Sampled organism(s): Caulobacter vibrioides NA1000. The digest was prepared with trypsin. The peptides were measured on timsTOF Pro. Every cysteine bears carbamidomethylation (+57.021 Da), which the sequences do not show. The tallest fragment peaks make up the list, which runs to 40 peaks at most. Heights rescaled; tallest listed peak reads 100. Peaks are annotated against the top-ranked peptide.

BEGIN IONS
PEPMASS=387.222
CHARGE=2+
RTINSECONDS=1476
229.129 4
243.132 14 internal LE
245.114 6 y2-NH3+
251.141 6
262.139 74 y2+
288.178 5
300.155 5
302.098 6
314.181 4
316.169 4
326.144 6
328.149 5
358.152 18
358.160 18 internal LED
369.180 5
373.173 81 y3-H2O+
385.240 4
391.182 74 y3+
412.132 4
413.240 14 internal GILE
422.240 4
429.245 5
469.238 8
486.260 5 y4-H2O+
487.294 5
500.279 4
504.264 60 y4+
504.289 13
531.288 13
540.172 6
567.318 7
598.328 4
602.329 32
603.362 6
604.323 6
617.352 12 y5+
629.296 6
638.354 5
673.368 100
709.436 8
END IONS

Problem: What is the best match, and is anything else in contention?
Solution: VGILEDK
Posterior probability: 0.95
Other contenders: nothing close

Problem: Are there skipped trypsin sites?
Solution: It has none.

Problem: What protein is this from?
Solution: NADH-quinone oxidoreductase subunit F (nuoF, A0A0H3C9B9), residues 2 to 8.

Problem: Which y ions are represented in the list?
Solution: y2, y3, y4 and y5.